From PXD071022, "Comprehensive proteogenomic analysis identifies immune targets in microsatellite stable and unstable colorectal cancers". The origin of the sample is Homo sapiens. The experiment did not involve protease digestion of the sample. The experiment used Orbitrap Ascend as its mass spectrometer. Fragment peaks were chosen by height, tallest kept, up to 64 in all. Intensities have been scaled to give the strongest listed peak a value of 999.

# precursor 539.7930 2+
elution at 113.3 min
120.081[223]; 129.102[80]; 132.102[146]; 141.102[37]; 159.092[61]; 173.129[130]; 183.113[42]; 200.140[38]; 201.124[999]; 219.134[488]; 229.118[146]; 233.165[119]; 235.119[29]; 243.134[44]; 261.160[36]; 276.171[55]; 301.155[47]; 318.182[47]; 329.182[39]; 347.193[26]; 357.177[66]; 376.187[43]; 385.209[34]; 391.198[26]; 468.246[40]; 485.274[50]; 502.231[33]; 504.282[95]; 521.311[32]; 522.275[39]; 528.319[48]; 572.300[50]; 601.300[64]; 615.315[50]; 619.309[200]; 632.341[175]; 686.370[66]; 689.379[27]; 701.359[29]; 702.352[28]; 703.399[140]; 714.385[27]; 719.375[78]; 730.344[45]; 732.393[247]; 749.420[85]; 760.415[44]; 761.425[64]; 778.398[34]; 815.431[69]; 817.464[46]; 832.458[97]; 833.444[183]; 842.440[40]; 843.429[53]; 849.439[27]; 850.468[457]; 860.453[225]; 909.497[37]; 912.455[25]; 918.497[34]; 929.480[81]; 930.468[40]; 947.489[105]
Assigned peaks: 132.10 is y1 +L | 219.13 is y2 +S | 347.19 is y3 +Q | 703.40 is y6 +KDI | 850.47 is y7 +F | 229.12 is b2 +DL | 376.19 is b3 +F | 504.28 is b4 +K | 619.31 is b5 +D | 732.39 is b6 +I | 860.45 is b7 +Q | 947.49 is b8 +S | 329.18 is y3-18 | 686.37 is y6-17 | 832.46 is y7-18 | 833.44 is y7-17 | 601.30 is b5-18 | 301.16 is b5-18^2+ | 714.39 is b6-18 | 842.44 is b7-18 | 843.43 is b7-17 | 929.48 is b8-18 | 201.12 is a2 | 233.17 is internal LF-28 | 261.16 is internal LF | 276.17 is internal FK | 357.18 is internal DIQ | 391.20 is internal FKD | 485.27 is internal KDIQ | 120.08 is F immonium
Candidate peptides:
1) DLFKDIQSL: 0.99
Mods: none; Molecular formula: C49H79N11O16; Monoisotopic mass: 1077.5706 Da; Mass error: +0.8 ppm; Bond coverage: 7 of 8; Source protein: EH domain-containing protein 1 (EHD1, Q9H4M9); Protein positions: 277-285; Species: Homo sapiens; Residues whose order the peaks leave open: D1-L2